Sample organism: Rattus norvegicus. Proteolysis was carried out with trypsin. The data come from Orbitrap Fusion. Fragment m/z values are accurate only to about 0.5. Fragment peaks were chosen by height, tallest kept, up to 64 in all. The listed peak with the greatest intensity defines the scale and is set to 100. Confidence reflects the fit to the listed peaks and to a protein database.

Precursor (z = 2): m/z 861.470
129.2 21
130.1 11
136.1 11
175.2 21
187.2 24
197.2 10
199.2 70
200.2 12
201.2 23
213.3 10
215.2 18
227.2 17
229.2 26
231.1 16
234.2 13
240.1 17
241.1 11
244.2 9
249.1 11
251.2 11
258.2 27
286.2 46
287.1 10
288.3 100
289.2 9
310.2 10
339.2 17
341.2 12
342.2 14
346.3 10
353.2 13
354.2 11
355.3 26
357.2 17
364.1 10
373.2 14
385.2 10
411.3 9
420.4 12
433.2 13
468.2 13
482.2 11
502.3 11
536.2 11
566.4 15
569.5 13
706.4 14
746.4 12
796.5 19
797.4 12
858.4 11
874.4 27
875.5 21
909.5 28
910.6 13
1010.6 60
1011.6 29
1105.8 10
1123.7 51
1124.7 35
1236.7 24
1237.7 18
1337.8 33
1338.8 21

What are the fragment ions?
136.1 is imm Y; 175.2 is y1; 201.2 is a2; 229.2 is b2; 258.2 is a3; 286.2 is b3; 288.3 is y2; 357.2 is a4; 385.2 is b4; 468.2 is b5-18; 566.4 is y4; 796.5 is y6; 797.4 is y6 iso1; 909.5 is y7; 910.6 is y7 iso1; 1010.6 is y8; 1011.6 is y8 iso1; 1123.7 is y9; 1124.7 is y9 iso1; 1236.7 is y10; 1237.7 is y10 iso1; 1337.8 is y11; 1338.8 is y11 iso1

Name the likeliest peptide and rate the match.
LDGVTLLTLTEYDLR
Est. probability: 99%
Other candidates: nothing close

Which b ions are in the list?
b2, b3 and b4.